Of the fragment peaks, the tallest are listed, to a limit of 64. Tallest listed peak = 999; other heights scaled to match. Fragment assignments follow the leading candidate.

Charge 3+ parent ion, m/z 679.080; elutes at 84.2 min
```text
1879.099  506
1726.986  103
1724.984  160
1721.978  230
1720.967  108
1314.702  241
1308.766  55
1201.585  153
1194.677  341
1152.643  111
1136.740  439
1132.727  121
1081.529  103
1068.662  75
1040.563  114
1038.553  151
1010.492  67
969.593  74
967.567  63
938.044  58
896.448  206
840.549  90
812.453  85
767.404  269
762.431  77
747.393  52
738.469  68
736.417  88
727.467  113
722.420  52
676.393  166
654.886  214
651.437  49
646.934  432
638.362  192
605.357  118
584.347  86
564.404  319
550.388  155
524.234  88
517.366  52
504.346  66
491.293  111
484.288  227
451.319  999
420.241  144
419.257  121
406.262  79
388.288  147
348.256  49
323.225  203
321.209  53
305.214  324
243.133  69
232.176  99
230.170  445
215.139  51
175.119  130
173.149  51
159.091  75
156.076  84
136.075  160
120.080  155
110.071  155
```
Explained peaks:
451.32  y1
564.40  y2
727.47  y3
840.55  y4
969.59  y5
1068.66  y6
420.24  b1
967.57  b3
484.29  b3(2+)
1308.77  b6
654.89  b6(2+)
736.42  b7(2+)
136.08  immonium Y
305.21  tag ion
Best match: [TMTpro]-DK[TMTpro]DVELYLK[TMTpro]
Assignment confidence: 99%
Elemental formula: C75[13C]21H158N14[15N]6O26 | Calculated mass: 2034.2183 Da | Cleavages seen: 7 of 8 | Order not shown by the fragments: K2-D3
Likely interfering peptide: [TMTpro]-WFEENASQSTVK[TMTpro] (3+), giving y2 550.39, b2 638.36, y3 651.44, y4 738.47, b3 767.40, b4 896.45, b5 1010.49, b6 1081.53

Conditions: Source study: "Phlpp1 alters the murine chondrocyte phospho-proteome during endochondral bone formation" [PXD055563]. Organism(s): Mus musculus. Sample conditions: material: chondrocytes; extract: total protein (unenriched); fraction: 06. Proteolysis: trypsin. Acquisition instrument: Orbitrap Fusion Lumos.